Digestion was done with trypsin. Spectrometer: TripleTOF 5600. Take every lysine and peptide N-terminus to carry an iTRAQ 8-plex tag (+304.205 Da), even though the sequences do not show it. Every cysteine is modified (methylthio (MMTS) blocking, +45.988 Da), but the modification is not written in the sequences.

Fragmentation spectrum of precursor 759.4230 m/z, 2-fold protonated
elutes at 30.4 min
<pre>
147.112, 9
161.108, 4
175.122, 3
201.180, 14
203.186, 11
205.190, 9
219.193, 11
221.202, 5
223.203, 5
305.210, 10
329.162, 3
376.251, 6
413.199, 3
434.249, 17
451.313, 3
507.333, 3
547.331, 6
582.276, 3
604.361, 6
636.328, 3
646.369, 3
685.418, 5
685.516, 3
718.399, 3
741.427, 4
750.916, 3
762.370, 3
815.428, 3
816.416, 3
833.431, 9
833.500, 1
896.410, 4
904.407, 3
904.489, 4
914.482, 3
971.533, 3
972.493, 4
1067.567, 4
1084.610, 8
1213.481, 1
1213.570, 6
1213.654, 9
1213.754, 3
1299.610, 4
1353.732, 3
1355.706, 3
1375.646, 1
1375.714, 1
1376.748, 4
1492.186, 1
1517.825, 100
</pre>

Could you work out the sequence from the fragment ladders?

Precursor m/z = 759.4230, charge = 2+, neutral mass = 1516.831 Da.

y-ion series, C-terminus onward, starting at 19.018 (water plus a proton):
y1 451.313: +432.295 = K(+304.21)
y3 685.418: +234.105 = possibly A + Y, or F + S, or H + P
y5 914.482: +229.064 = possibly D + N
Last y ion to whole peptide (MH+): 603.36 = possibly L/I + W, after taking off the terminal +304.21

b ions read from the N-terminal end; the starting point is a proton (1.007):
b1 434.249: +433.242 = E with the terminal +304.21
b2 547.331: +113.082 = L/I
b3 604.361: +57.030 = G
b4 718.399: +114.038 = N
b5 833.431: +115.032 = D
From the final b ion to the whole peptide (MH+ minus water): 666.40 = an unassigned stretch

Putting the steps together: ELGND[234.105 Da]K. This is not a full sequence. Mass does not tell L from I, so L stands for either.

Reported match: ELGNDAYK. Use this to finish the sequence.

AY accounts for the 234.105 gap (calc. 234.100).
Total: 1516.835 Da calculated, 1516.831 Da from the precursor.

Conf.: confident, 98%
Assignments: 305.210 is cleaved tag, 434.249 is b1, 451.313 is y1, 547.331 is b2, 604.361 is b3, 685.418 is y3, 718.399 is b4, 750.916 is precursor-NH3^2, 815.428 is b5-H2O, 816.416 is b5-NH3, 833.431 is b5, 914.482 is y5, 1067.567 is y7-NH3, 1084.610 is y7, 1517.825 is precursor